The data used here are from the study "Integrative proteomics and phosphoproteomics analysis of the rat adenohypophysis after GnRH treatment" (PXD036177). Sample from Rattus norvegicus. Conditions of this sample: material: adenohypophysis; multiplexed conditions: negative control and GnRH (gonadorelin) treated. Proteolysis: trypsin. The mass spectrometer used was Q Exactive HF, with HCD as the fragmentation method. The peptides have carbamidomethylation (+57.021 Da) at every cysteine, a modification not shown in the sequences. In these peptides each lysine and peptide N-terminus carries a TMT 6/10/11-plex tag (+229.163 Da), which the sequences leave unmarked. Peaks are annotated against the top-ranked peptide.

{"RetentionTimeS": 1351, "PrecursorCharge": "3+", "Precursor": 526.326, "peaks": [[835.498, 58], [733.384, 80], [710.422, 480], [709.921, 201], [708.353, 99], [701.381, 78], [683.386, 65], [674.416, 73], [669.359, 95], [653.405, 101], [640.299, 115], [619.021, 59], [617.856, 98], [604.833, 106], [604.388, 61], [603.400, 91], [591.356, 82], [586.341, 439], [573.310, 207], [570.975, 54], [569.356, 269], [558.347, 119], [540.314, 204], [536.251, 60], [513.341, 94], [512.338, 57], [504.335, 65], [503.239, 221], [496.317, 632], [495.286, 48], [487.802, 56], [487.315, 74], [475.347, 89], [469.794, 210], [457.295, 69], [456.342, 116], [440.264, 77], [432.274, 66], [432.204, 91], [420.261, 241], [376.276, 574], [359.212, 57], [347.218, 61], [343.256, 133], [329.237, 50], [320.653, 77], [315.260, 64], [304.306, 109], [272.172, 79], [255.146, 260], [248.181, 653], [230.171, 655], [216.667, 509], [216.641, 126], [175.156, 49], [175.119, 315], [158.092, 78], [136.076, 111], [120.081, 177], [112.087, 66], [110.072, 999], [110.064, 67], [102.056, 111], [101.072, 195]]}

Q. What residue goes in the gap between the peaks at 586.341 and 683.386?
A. Difference 97.045, in line with proline (P) (residue mass 97.053).

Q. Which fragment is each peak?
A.
- 175.119: y1 +R
- 272.172: y2 +P
- 440.264: y4 +PA
- 496.317: y7^2 +PPK
- 617.856: y9^2 +NE
- 343.256: b1 +I
- 457.295: b2 +N
- 586.341: b3 +E
- 683.386: b4 +P
- 569.356: b6^2 +PK
- 653.405: b8^2 +PA
- 158.092: y1-NH3
- 255.146: y2-NH3
- 487.802: y7-NH3^2
- 315.260: a1
- 558.347: a3
- 102.056: immonium E
- 112.087: immonium R-NH3
- 230.171: whole tag

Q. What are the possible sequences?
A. INEPPKPAPR
Confidence: near certain, 99%

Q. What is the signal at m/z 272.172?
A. The ion y2 accounts for m/z 272.172: the last 2 residues (PR), charge 1+.

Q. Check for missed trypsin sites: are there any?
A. The peptide contains none.

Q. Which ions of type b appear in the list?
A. b1, b2, b3, b4, b6 and b8.